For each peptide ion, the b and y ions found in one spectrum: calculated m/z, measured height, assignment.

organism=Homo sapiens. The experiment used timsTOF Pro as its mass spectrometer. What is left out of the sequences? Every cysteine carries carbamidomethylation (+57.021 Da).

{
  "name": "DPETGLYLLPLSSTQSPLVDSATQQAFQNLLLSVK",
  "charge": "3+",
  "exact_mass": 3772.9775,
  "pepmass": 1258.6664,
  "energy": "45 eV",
  "masses": [333.213, 446.297, 559.381, 613.283, 672.465, 694.898, 745.422, 889.430, 914.567, 1002.514, 1036.573, 1061.635, 1132.672, 1212.651, 1386.743],
  "heights": [0.41, 0.33, 0.34, 0.64, 0.32, 0.49, 0.11, 0.27, 0.05, 0.25, 0.34, 0.14, 0.37, 0.56, 1.00],
  "annotation": ["y_3+", "y_4+", "y_5+", "b_6+", "y_6+", "y_12++", "y_13++", "b_8+", "y_8+", "b_9+", "y_19++", "y_9+", "y_10+", "b_11+", "y_26++"]
}

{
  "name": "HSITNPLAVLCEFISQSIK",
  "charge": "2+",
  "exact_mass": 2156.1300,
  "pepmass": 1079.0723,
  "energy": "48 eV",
  "masses": [338.182, 439.230, 553.273, 675.404, 763.410, 834.447, 933.515, 951.515, 1046.599, 1111.545, 1224.629, 1323.698, 1335.673, 1394.735],
  "heights": [0.92, 1.00, 0.63, 0.53, 0.25, 0.81, 0.51, 0.09, 0.55, 0.65, 0.80, 0.65, 0.72, 0.54],
  "annotation": ["b_3+", "b_4+", "b_5+", "y_6+", "b_7+", "b_8+", "b_9+", "y_8+", "b_10+", "y_9+", "y_10+", "y_11+", "b_12+", "y_12+"]
}

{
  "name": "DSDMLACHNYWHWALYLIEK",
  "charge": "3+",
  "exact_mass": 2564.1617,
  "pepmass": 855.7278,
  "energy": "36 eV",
  "masses": [449.134, 502.324, 562.218, 586.827, 665.387, 858.838, 894.356, 966.964, 1002.483, 1035.587, 1207.451],
  "heights": [0.62, 0.81, 0.65, 1.00, 0.58, 0.75, 0.79, 0.79, 0.54, 0.83, 0.48],
  "annotation": ["b_4+", "y_4+", "b_5+", "y_9++", "y_5+", "b_13++", "b_14++", "y_14++", "y_15++", "y_8+", "b_10+"]
}

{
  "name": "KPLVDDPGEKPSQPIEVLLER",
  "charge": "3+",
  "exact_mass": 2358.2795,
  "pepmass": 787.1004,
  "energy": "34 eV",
  "masses": [304.162, 417.246, 438.307, 484.792, 530.330, 553.334, 629.398, 640.864, 668.361, 696.362, 704.912, 758.441, 846.470, 871.525, 903.983, 951.478, 961.497, 968.578, 1067.573, 1079.573, 1116.099, 1183.668, 1280.721],
  "heights": [0.57, 0.22, 0.45, 1.00, 0.38, 0.46, 0.48, 0.82, 0.58, 0.47, 0.62, 0.51, 0.99, 0.38, 0.72, 0.32, 0.23, 0.55, 0.62, 0.30, 0.33, 0.36, 0.40],
  "annotation": ["y_2+", "y_3+", "b_4+", "y_8++", "y_4+", "b_5+", "y_5+", "y_11++", "b_6+", "b_13++", "y_12++", "y_6+", "y_15++", "y_7+", "y_16++", "b_9+", "y_17++", "y_8+", "y_19++", "b_10+", "y_20++", "y_10+", "y_11+"]
}

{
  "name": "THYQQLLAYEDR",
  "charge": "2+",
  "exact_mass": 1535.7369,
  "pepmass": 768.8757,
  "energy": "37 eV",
  "masses": [239.114, 402.177, 419.188, 530.236, 582.252, 653.289, 658.294, 766.373, 771.378, 879.457, 1135.574, 1298.638],
  "heights": [0.85, 0.87, 0.81, 0.75, 0.56, 0.70, 1.00, 0.67, 0.59, 0.59, 0.77, 0.41],
  "annotation": ["b_2+", "b_3+", "y_3+", "b_4+", "y_4+", "y_5+", "b_5+", "y_6+", "b_6+", "y_7+", "y_9+", "y_10+"]
}

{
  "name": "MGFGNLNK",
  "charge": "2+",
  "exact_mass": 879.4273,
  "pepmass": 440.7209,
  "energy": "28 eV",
  "masses": [374.240, 488.283, 545.304, 692.373, 749.394],
  "heights": [0.44, 0.79, 0.67, 0.49, 1.00],
  "annotation": ["y_3+", "y_4+", "y_5+", "y_6+", "y_7+"]
}

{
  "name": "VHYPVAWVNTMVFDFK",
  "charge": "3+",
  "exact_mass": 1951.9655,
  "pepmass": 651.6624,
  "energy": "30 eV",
  "masses": [556.277, 596.319, 655.345, 667.356, 786.385, 830.403, 853.436, 887.433, 1001.476],
  "heights": [0.58, 0.51, 1.00, 0.81, 0.71, 0.53, 0.95, 0.85, 0.29],
  "annotation": ["y_4+", "b_5+", "y_5+", "b_6+", "y_6+", "b_14++", "b_7+", "y_7+", "y_8+"]
}

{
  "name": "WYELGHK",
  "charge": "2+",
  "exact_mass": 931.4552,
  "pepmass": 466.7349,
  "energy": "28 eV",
  "masses": [284.172, 341.193, 454.277, 583.320, 746.383, 786.357],
  "heights": [1.00, 1.00, 0.56, 0.35, 0.66, 0.54],
  "annotation": ["y_2+", "y_3+", "y_4+", "y_5+", "y_6+", "b_6+"]
}

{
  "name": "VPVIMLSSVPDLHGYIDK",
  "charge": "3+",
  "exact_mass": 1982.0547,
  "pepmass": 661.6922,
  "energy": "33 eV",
  "masses": [197.128, 375.224, 423.229, 529.269, 540.321, 595.309, 722.378, 732.367, 740.438, 827.470, 844.440, 845.452, 893.974, 926.538, 942.500, 960.479, 1057.531, 1243.632, 1330.664],
  "heights": [0.81, 0.50, 0.16, 0.52, 0.61, 0.68, 0.71, 0.40, 0.52, 0.30, 0.92, 0.32, 0.73, 0.29, 0.53, 0.69, 1.00, 0.42, 0.22],
  "annotation": ["b_2+", "y_3+", "y_7++", "y_9++", "b_5+", "y_5+", "y_13++", "y_6+", "b_7+", "b_8+", "y_15++", "y_7+", "y_16++", "b_9+", "y_17++", "y_8+", "y_9+", "y_11+", "y_12+"]
}

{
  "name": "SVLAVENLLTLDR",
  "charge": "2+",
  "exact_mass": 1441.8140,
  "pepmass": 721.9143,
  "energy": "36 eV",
  "masses": [300.192, 371.229, 403.230, 470.297, 504.278, 617.362, 713.383, 730.446, 826.467, 844.489, 973.531, 1072.600, 1143.637, 1256.721],
  "heights": [0.51, 0.44, 0.27, 0.69, 1.00, 0.22, 0.54, 0.28, 0.09, 0.36, 0.46, 0.16, 0.60, 0.19],
  "annotation": ["b_3+", "b_4+", "y_3+", "b_5+", "y_4+", "y_5+", "b_7+", "y_6+", "b_8+", "y_7+", "y_8+", "y_9+", "y_10+", "y_11+"]
}

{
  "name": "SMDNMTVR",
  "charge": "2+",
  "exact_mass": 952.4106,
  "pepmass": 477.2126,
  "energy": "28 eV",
  "masses": [274.187, 334.107, 375.235, 448.150, 506.276, 620.318, 735.345, 866.386],
  "heights": [0.28, 0.42, 0.48, 0.07, 0.31, 0.47, 1.00, 0.21],
  "annotation": ["y_2+", "b_3+", "y_3+", "b_4+", "y_4+", "y_5+", "y_6+", "y_7+"]
}

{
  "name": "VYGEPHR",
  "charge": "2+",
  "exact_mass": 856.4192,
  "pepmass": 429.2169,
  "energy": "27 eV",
  "masses": [263.139, 312.178, 409.231, 538.273, 595.295, 683.315, 758.358],
  "heights": [0.55, 0.71, 0.75, 0.67, 0.96, 0.61, 1.00],
  "annotation": ["b_2+", "y_2+", "y_3+", "y_4+", "y_5+", "b_6+", "y_6+"]
}

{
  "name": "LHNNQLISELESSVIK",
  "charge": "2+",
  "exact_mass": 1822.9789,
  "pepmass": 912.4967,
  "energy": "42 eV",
  "masses": [251.150, 260.197, 365.193, 446.297, 533.329, 607.295, 662.372, 720.379, 775.456, 833.463, 904.499, 991.531, 1049.537, 1104.615, 1378.696, 1573.843],
  "heights": [1.00, 0.47, 0.71, 0.26, 0.58, 0.37, 0.27, 0.81, 0.05, 0.39, 0.69, 0.46, 0.34, 0.39, 0.05, 0.15],
  "annotation": ["b_2+", "y_2+", "b_3+", "y_4+", "y_5+", "b_5+", "y_6+", "b_6+", "y_7+", "b_7+", "y_8+", "y_9+", "b_9+", "y_10+", "b_12+", "y_14+"]
}